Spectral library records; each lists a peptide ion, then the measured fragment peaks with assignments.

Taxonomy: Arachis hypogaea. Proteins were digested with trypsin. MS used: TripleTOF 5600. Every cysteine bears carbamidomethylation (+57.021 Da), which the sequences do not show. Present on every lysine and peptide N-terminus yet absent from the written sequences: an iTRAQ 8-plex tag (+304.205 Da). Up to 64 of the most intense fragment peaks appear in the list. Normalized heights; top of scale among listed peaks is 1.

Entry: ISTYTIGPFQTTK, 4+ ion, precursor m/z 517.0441
110.071; 0.14
127.087; 0.42
129.104; 0.12
136.075; 0.95 (imm. Y)
138.038; 0.31
141.097; 0.17
143.100; 0.19
143.110; 0.12
145.102; 0.24
147.109; 0.27
155.081; 0.26
157.096; 0.12
159.110; 0.12
163.109; 0.14
169.134; 0.13
183.114; 0.13
187.146; 0.20
201.184; 0.74
203.182; 0.20
205.189; 0.18
217.134; 0.22
219.193; 0.46
221.198; 0.20
237.123; 0.21
274.159; 0.12
298.139; 0.15
302.155; 0.17
304.221; 0.11
305.205; 0.27
305.213; 0.30 (whole tag)
305.220; 0.29
319.177; 0.16
332.193; 0.10
373.185; 0.15 (internal PFQ)
390.296; 0.22 (a(1))
399.200; 0.10
406.260; 0.10
418.294; 1.00 (b(1))
434.261; 0.14
451.315; 0.92 (y(1))
487.311; 0.42 (b(2)-18)
505.333; 0.20 (b(2))
508.322; 0.10
508.353; 0.11
538.350; 0.11
547.331; 0.12
552.341; 0.18
552.365; 0.25 (y(2))
562.343; 0.17
570.338; 0.16
588.355; 0.41 (b(3)-18)
588.385; 0.27
595.369; 0.12
606.369; 0.12 (b(3))
606.387; 0.11
635.418; 0.15 (y(3)-18)
653.415; 0.41 (y(3))
677.382; 0.12
764.430; 0.14 (y(4)-17)
769.456; 0.12 (b(4))
781.472; 0.10 (y(4))
852.468; 0.21 (b(5)-18)
870.480; 0.15 (b(5))
937.554; 0.13
Certainty: confident

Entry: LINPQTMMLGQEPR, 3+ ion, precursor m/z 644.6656
104.052; 0.06 (imm. M)
112.088; 0.04 (imm. R-17)
139.087; 0.05
140.083; 0.04
143.103; 0.11
145.101; 0.09
147.107; 0.06
157.099; 0.05
158.092; 0.07 (y(1)-17)
167.083; 0.04
175.119; 0.17 (y(1))
186.090; 0.06 (internal GQ)
195.077; 0.06
201.182; 0.10
203.184; 0.04
205.101; 0.07
212.102; 0.08 (internal NP)
217.136; 0.07
219.194; 0.06
226.117; 0.24 (internal PQ)
233.100; 0.05
255.145; 0.25 (y(2)-17)
272.172; 0.57 (y(2))
304.230; 0.04
305.210; 0.19 (whole tag)
309.155; 0.15 (internal PQT-18)
327.165; 0.12 (internal PQT)
364.136; 0.04 (internal TMM)
366.176; 0.06
390.292; 0.19 (a(1))
417.290; 0.06
418.292; 1.00 (b(1))
451.319; 0.06
503.386; 0.07 (a(2))
529.276; 0.07 (y(4))
531.378; 0.54 (b(2))
586.289; 0.48 (y(5))
586.312; 0.16
600.411; 0.05
617.401; 0.05
617.433; 0.05 (a(3))
646.440; 0.06
699.377; 0.35 (y(6))
699.404; 0.14
742.475; 0.08 (b(4))
830.388; 0.09
830.420; 0.27 (y(7))
830.453; 0.08
870.523; 0.04 (b(5))
936.542; 0.04
953.542; 0.10
953.565; 0.10 (b(6)-18)
953.579; 0.07
961.428; 0.11
961.450; 0.15 (y(8))
961.478; 0.08
971.553; 0.05
971.577; 0.07 (b(6))
1062.501; 0.36 (y(9))
1062.553; 0.07
1063.490; 0.06 (y(9)+i)
1173.538; 0.05 (y(10)-17)
1190.570; 0.06 (y(10))
1287.609; 0.04 (y(11))
Certainty: confident

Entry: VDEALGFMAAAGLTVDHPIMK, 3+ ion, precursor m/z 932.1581
110.071; 0.69 (imm. H)
136.076; 0.39
141.099; 0.46
143.110; 0.46
145.109; 0.53
159.095; 0.66
163.106; 0.35
173.114; 0.33
175.119; 0.46
185.094; 0.33
198.075; 0.34
199.107; 0.33
201.176; 0.49
201.188; 0.69
203.180; 0.36
215.133; 0.34
219.194; 0.50
244.134; 0.33
255.087; 0.47
259.091; 0.46
259.102; 0.40
262.150; 0.79
262.162; 0.43
305.215; 0.43
316.137; 0.43
355.156; 0.30
376.283; 0.29 (a(1))
402.200; 0.29
404.272; 0.50 (b(1))
418.299; 0.43
451.319; 1.00 (y(1))
463.241; 0.39
518.787; 0.30
519.301; 0.37 (b(2))
519.323; 0.50
577.275; 0.49
584.321; 0.30
623.311; 0.32
646.413; 0.30
699.362; 0.31 (y(10)-17^2)
702.382; 0.30
719.369; 0.33 (b(4))
719.418; 0.30
792.469; 0.30
792.498; 0.44 (y(4))
792.520; 0.54
793.420; 0.36
805.360; 0.32
805.406; 0.30
832.485; 0.76 (b(5))
850.433; 0.31
889.465; 0.63
889.510; 0.43 (b(6))
893.478; 0.52
904.442; 0.37
911.532; 0.29
965.495; 0.38
1036.550; 0.96 (b(7))
1044.590; 0.47 (y(6))
1152.514; 0.33
1167.586; 0.43 (b(8))
1192.677; 0.30
1202.697; 0.30
1309.657; 0.30 (b(10))
Certainty: confident

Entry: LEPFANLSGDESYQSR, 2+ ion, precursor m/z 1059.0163
147.110; 0.01
201.183; 0.02
219.196; 0.01
305.211; 0.02 (whole tag)
390.297; 0.01 (a(1))
418.294; 0.10 (b(1))
519.330; 0.02
519.350; 0.02 (a(2))
547.335; 0.17 (b(2))
547.362; 0.02
640.302; 0.03 (y(5))
769.320; 0.01
769.346; 0.06 (y(6))
1028.400; 0.01
1028.439; 0.02 (y(9))
1050.018; 0.01 (p-18^2)
1089.619; 0.01 (b(7))
1141.531; 0.01 (y(10))
1255.553; 0.02 (y(11))
1326.563; 0.01
1326.602; 0.01 (y(12))
2117.033; 1.00 (p)
Certainty: confident